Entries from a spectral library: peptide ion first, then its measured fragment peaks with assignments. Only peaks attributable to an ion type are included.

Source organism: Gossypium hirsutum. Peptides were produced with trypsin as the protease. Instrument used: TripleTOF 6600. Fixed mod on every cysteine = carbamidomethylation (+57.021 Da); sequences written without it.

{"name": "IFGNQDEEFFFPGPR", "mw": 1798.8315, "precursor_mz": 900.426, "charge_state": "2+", "peak_mz": [120.082,233.164,272.172,426.246,432.228,543.256,560.281,675.309,720.389,867.444,996.487,1080.462,1125.535,1240.555,1368.615,1374.600,1482.684,1539.681,1686.755,1799.837], "int": [0.09,0.25,0.05,0.83,0.04,0.05,0.04,0.05,0.15,0.27,0.12,0.04,0.13,0.27,0.04,0.05,0.05,0.11,0.08,1.00], "assignment": ["immonium F","a2","y2","y4","b4","b5-17","b5","b6","y6","y7","y8","b9","y9","y10","y11","b11","y12","y13","y14","prec"]}
Confidence in the match: 0.99

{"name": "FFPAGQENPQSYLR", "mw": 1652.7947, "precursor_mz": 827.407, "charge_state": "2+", "peak_mz": [120.082,175.121,267.152,295.145,392.191,483.221,538.302,671.823,763.414,877.449,1006.503,1134.555,1191.571,1262.613,1341.657,1359.662,1506.740,1653.809], "int": [0.03,0.01,0.05,0.04,0.01,0.01,0.01,0.01,0.06,0.02,0.04,0.01,0.06,0.02,0.03,1.00,0.02,0.14], "assignment": ["immonium F","y1","a2","b2","b3","internal-PAGQE","y4","y12-17^2+","y6","y7","y8","y9","y10","y11","y12-18","y12","y13","prec"]}
Confidence in the match: 0.99

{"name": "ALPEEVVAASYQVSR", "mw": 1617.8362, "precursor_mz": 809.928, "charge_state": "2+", "peak_mz": [157.134,175.120,185.130,199.109,227.104,262.152,356.147,361.220,455.216,489.280,540.266,554.282,611.342,625.325,639.337,652.345,738.409,739.381,880.491,881.449,980.522,1079.596,1208.630,1337.686,1434.727,1547.800], "int": [0.10,0.04,0.07,0.08,0.27,0.09,0.43,0.05,0.44,0.08,0.12,0.25,0.05,0.19,0.25,0.15,0.12,0.49,0.06,1.00,0.84,0.25,0.21,0.08,0.15,0.04], "assignment": ["a2","y1","b2","internal-PE-28","internal-PE","y2","internal-PEE","y3","internal-PEEV","y4","b5","internal-PEEVV","a6","internal-PEEVVA","b6","y5","b7","y6","b9","y8","y9","y10","y11","y12","y13","y14"]}
Confidence in the match: 0.99